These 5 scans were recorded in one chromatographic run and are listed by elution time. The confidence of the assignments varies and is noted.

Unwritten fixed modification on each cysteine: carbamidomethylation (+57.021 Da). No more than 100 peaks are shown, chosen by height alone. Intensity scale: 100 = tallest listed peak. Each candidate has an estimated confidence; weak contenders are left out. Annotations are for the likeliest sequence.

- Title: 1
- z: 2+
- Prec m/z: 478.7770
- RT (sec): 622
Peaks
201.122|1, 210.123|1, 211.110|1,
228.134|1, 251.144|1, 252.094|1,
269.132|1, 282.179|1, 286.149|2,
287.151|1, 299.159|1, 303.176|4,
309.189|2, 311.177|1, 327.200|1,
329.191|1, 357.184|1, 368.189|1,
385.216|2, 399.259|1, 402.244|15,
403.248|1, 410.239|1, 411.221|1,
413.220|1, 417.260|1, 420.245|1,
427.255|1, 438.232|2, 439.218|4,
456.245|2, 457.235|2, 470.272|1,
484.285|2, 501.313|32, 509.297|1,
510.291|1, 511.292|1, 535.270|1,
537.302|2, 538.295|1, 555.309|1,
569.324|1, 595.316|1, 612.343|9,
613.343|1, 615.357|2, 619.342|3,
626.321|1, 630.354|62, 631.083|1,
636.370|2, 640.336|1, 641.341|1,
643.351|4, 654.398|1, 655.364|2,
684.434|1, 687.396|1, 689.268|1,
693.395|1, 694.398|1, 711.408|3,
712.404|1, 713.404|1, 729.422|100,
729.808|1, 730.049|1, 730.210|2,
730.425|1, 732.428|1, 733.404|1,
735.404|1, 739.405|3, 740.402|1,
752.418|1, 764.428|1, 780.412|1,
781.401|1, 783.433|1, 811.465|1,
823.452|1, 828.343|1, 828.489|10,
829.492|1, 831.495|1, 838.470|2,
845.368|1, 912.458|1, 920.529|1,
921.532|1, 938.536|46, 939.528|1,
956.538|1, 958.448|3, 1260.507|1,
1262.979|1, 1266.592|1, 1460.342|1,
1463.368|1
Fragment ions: 729.42 y6 | 630.35 y5 | 501.31 y4 | 402.24 y3 | 828.49 y7 | 612.34 y5-H2O | 303.18 y2 | 439.22 b4-NH3 | 711.41 y6-H2O | 537.30 b5-H2O | 286.15 y2-NH3 | 309.19 b3-H2O | 385.22 y3-NH3 | 438.23 b4-H2O | 456.25 b4 | 636.37 b6-H2O | 484.29 y4-NH3 | 613.34 y5-H2O isotope | 829.49 y7 isotope | 228.13 b2 | 210.12 b2-H2O | 327.20 b3 | 764.43 b7-H2O | 555.31 b5 | 403.25 y3 isotope | 427.26 int. VVEV | 811.47 y7-NH3 | 287.15 y2-NH3 isotope
Proposed peptide: QVVEVVQR
Conf.: confident, 99%
Calculated monoisotopic mass: 955.5451 Da
Error: -5.9 ppm

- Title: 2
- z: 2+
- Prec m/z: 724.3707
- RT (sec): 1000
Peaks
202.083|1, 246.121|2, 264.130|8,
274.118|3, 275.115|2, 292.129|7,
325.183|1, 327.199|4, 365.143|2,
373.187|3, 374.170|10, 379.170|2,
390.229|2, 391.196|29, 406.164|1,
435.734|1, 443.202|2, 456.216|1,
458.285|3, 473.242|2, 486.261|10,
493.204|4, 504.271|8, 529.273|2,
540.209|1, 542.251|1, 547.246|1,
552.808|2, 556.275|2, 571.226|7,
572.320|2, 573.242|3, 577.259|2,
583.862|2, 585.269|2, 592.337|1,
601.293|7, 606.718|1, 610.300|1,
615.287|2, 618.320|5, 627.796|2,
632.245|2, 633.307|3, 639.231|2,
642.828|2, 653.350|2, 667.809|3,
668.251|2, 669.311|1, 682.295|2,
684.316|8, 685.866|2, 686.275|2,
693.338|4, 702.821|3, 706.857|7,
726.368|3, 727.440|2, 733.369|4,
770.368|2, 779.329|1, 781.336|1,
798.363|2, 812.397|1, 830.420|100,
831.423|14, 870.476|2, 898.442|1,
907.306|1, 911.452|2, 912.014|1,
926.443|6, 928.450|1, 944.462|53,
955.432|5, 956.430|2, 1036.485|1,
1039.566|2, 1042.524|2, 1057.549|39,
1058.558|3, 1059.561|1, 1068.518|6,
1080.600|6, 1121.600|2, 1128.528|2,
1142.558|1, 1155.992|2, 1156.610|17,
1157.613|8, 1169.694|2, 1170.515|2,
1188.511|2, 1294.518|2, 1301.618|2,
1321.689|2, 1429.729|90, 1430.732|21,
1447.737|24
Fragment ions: 830.42 y7 | 944.46 y8 | 1057.55 y9 | 391.20 b3 | 1447.74 precursor | 1156.61 y10 | 831.42 y7 isotope | 374.17 b3-NH3 | 486.26 y4-H2O | 504.27 y4 | 264.13 a2 | 684.32 int. PTQDEL | 1157.61 y10 isotope | 292.13 b2 | 601.29 b5-NH3 | 926.44 y8-H2O | 618.32 b5 | 733.37 y6 | 327.20 int. VLN | 274.12 b2-H2O | 373.19 b3-H2O | 1058.56 y9 isotope | 529.27 y9++ | 615.29 y5-NH3 | 1301.62 b11 | 1170.52 b10-H2O | 325.18 int. LNP | 1059.56 y9 2nd isotope | 812.40 y7-H2O
Proposed peptide: QYVLNPTQDELK
Conf.: confident, 99%
Calculated monoisotopic mass: 1446.7355 Da
Error: -5.9 ppm

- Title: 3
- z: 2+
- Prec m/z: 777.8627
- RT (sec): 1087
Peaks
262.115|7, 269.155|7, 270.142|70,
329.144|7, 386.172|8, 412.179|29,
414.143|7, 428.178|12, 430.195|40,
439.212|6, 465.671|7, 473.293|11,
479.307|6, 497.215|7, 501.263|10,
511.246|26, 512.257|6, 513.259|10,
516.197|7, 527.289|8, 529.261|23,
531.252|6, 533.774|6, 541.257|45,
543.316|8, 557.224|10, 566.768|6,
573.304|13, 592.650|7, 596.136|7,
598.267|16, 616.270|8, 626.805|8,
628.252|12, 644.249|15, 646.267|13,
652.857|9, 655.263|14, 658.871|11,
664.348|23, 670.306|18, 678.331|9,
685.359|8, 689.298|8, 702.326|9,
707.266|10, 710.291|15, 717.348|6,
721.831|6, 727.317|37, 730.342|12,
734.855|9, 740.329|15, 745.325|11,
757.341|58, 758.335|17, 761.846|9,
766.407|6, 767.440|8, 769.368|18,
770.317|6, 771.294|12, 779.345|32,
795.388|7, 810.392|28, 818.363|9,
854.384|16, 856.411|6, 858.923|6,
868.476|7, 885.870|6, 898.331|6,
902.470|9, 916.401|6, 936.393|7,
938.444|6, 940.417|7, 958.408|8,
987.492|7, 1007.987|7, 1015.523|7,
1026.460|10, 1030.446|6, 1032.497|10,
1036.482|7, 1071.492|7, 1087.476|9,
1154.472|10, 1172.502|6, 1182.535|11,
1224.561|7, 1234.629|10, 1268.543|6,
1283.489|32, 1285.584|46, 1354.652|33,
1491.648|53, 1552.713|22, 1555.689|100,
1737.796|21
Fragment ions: 270.14 y3 | 1285.58 b12 | 541.26 int. PDSQI | 430.20 b4 | 727.32 b7-H2O | 412.18 b4-H2O | 810.39 y8 | 511.25 b5-H2O | 529.26 b5 | 769.37 precursor-NH3++ | 428.18 int. PDSQ | 745.33 b7 | 1026.46 y10 | 1154.47 b11-H2O | 501.26 a5 | 329.14 b3 | 1172.50 b11 | 1268.54 b12-NH3
Proposed peptide: DVNTVSEPDSQIPPG
Conf.: likely, 80%

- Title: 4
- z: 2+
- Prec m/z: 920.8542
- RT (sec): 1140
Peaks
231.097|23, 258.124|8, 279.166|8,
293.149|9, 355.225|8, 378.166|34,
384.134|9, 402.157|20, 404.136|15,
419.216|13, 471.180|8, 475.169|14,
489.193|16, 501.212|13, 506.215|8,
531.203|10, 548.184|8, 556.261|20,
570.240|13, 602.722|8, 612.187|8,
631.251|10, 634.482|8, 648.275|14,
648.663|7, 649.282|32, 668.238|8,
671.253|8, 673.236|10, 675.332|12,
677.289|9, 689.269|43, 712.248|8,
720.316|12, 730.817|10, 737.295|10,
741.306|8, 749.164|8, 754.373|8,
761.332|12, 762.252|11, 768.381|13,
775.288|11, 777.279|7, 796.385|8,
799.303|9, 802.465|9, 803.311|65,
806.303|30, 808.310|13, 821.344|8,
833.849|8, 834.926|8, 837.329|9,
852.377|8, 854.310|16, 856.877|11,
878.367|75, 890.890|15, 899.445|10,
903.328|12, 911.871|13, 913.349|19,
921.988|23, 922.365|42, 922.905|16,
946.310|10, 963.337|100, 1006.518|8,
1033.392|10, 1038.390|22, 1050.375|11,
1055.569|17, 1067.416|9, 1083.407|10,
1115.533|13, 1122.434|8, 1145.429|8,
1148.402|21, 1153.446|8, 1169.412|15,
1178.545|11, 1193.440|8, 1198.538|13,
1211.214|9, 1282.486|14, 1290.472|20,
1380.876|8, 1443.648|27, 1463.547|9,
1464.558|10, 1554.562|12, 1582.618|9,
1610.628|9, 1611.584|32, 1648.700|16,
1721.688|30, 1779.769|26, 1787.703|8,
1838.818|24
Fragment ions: 963.34 b9 | 878.37 y8 | 803.31 b8 | 689.27 b7 | 378.17 y3 | 231.10 y2 | 1038.39 y9 | 402.16 b4 | 489.19 b5 | 648.28 int. PSGMQF | 911.87 precursor-H2O++ | 501.21 int. PSGMQ | 1554.56 y14 | 946.31 b9-NH3 | 1464.56 b14 isotope | 1582.62 a15 | 1463.55 b14 | 1610.63 b15 | 671.25 b7-H2O | 506.22 y4 | 471.18 b5-H2O
Proposed peptide: SAQDSAENCPSGMQFPD
Conf.: confident, 99%
Calculated monoisotopic mass: 1839.7040 Da
Error: -5.5 ppm

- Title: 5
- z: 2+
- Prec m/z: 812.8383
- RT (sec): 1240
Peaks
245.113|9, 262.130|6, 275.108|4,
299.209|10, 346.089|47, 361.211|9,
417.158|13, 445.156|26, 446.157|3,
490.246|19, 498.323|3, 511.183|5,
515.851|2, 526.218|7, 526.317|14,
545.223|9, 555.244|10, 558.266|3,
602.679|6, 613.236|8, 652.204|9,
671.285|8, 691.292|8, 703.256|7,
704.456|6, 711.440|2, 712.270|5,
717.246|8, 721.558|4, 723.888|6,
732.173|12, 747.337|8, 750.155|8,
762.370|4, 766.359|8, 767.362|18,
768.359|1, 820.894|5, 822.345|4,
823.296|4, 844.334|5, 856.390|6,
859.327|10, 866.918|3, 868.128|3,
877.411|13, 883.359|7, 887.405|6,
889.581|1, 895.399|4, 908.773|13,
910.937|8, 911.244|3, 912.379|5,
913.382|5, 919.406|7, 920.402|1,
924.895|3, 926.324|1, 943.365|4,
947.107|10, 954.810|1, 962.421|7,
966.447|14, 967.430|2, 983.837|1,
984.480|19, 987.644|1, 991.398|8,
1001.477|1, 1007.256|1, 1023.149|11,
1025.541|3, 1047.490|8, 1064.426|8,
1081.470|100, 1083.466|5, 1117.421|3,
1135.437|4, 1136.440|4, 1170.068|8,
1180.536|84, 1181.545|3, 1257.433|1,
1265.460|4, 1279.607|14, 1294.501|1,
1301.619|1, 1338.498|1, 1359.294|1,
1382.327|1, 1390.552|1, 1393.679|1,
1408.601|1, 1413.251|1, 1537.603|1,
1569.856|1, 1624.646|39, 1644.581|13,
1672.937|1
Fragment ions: 1081.47 y9 | 1180.54 y10 | 346.09 b3 | 445.16 b4 | 490.25 y4 | 966.45 y8 | 1279.61 y11 | 417.16 a4 | 877.41 y7-H2O | 859.33 b8 | 245.11 y2-NH3 | 361.21 y3 | 1064.43 y9-NH3 | 766.36 y6 | 526.22 b5-H2O | 712.27 b7-H2O | 1135.44 b10 | 895.40 y7 | 1136.44 b10 isotope | 1181.55 y10 isotope | 446.16 b4 isotope | 1117.42 b10-H2O
Proposed peptide: DDDVVDAEFEEVKD
Conf.: confident, 99%
Calculated monoisotopic mass: 1623.6788 Da
Error: -10.3 ppm

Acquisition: Proteolysis: trypsin. Source instrument: timsTOF Pro.